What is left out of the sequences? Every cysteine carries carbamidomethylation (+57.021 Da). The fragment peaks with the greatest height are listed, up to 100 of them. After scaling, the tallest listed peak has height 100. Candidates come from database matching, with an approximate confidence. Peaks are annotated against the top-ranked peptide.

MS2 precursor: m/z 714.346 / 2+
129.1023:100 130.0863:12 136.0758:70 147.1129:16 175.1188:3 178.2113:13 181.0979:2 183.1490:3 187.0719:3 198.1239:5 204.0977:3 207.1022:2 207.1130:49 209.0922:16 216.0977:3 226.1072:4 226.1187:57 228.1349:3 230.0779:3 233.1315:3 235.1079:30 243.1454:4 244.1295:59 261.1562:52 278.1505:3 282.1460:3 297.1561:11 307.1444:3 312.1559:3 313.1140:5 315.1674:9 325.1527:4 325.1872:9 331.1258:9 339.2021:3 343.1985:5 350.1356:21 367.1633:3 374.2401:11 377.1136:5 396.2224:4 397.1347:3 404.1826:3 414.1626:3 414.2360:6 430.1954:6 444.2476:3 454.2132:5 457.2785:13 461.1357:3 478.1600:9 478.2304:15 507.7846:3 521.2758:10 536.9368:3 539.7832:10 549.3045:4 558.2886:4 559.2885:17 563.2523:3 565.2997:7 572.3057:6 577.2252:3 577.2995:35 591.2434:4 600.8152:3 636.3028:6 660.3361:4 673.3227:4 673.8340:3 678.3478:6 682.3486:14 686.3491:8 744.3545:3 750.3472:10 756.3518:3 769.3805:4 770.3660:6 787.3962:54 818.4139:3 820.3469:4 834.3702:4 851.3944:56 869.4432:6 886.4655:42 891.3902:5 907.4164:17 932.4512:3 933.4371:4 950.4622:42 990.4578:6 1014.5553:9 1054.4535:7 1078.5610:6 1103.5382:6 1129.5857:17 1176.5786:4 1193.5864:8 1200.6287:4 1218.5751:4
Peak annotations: {"147.1129": "y1+ +K", "261.1562": "y2+ +N", "374.2401": "y3+ +I", "521.2758": "y4+ +M(ox)", "636.3028": "y5+ +D", "750.3472": "y6+ +N", "851.3944": "y7+ +T", "950.4622": "y8+ +V", "1078.5610": "y9+ +K", "539.7832": "y9++", "1193.5864": "y10+ +D", "235.1079": "b2+ +YA", "350.1356": "b3+ +D", "478.2304": "b4+ +K", "577.2995": "b5+ +V", "678.3478": "b6+ +T", "907.4164": "b8+ +ND", "454.2132": "b8++", "1054.4535": "b9+ +M(ox)", "129.1023": "y1-H2O+", "130.0863": "y1-NH3+", "243.1454": "y2-H2O+", "244.1295": "y2-NH3+", "457.2785": "y4-CH4SO+", "572.3057": "y5-CH4SO+", "686.3491": "y6-CH4SO+", "367.1633": "y6-NH3++", "787.3962": "y7-CH4SO+", "834.3702": "y7-NH3+", "886.4655": "y8-CH4SO+", "932.4512": "y8-H2O+", "933.4371": "y8-NH3+", "1014.5553": "y9-CH4SO+", "507.7846": "y9-CH4SO++", "1129.5857": "y10-CH4SO+", "1200.6287": "y11-CH4SO+", "559.2885": "b5-H2O+", "660.3361": "b6-H2O+", "990.4578": "b9-CH4SO+", "1103.5382": "b10-CH4SO+", "207.1130": "a2+", "549.3045": "a5+", "682.3486": "parent-CH4SO++", "187.0719": "int(AD)", "216.0977": "int(TN)", "228.1349": "int(IN)", "230.0779": "int(ND)", "313.1140": "int(TND-H2O)", "315.1674": "int(ADK)", "331.1258": "int(TND)", "343.1985": "int(DKV)", "377.1136": "int(NDM(ox))", "414.2360": "int(ADKV)", "430.1954": "int(VTND)", "444.2476": "int(DKVT)", "478.1600": "int(TNDM(ox))", "136.0758": "imm Y"}
Top candidate: YADKVTNDM(ox)INK (confidence 99%)
PTMs: oxidation on M9 | Chemical formula: C60H98N16O22S | Monoisotopic mass: 1426.6762 Da | Backbone bonds with an ion: 10 of 11 | Measured neutral mass: 1426.677 Da | Stretches of unproven order: Y1-A2

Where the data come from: The origin of the sample is Borreliella burgdorferi. Sample conditions: run type: fraction series; strain: B31-5A4; extract: total proteome, high pH reversed-phase fractionation; fraction: fraction 12.